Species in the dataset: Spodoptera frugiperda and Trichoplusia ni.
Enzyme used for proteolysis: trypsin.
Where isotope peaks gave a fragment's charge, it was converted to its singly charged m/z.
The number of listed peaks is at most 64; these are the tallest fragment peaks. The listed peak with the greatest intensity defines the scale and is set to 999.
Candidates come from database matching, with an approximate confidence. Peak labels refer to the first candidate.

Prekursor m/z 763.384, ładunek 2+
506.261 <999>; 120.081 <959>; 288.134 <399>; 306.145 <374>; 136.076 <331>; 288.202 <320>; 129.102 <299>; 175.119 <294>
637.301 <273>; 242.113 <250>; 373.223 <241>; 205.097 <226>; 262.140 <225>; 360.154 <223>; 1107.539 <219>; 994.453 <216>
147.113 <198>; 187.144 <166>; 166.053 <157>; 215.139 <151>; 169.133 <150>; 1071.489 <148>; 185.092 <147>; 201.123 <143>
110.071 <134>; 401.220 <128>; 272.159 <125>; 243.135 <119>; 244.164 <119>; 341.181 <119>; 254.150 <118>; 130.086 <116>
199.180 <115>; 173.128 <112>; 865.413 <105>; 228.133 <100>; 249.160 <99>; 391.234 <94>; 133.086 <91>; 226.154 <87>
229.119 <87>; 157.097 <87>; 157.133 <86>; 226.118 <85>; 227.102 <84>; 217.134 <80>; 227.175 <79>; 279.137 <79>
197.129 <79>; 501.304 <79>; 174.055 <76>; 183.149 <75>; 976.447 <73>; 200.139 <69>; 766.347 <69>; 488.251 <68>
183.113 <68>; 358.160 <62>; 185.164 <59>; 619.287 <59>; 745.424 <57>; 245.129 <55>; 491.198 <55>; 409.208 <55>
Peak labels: imm F 120.08 | y1-H2O 129.10 | y1-NH3 130.09 | y1 147.11 | TI-CO internal 187.14 | TI-H2O internal 197.13 | II-CO internal 199.18 | EV-CO internal 201.12 | b2 205.10 | TI internal 215.14 | PF-CO internal 217.13 | II internal 227.18 | EV internal 229.12 | IE internal 243.14 | PF internal 245.13 | GTI-H2O internal 254.15 | y2 262.14 | GTI internal 272.16 | b3-H2O 288.13 | b3 306.15 | EVE internal 358.16 | PFD internal 360.15 | b4-H2O 401.22 | y3 409.21 | y4-H2O 488.25 | MPFD internal 491.20 | y4 506.26 | y5-H2O 619.29 | y5 637.30 | y6 766.35 | y7 865.41 | y8-H2O 976.45 | y8 994.45 | y9 1107.54
Potential peptides:
1) FGTIIEVEMPFDK | confident
Formula: C71H108N14O21S; Matched intensity: 63%; Bond coverage: 11 of 12; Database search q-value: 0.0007; Precursor neutral mass: 1524.753 Da; Residues whose order the peaks leave open: F1-G2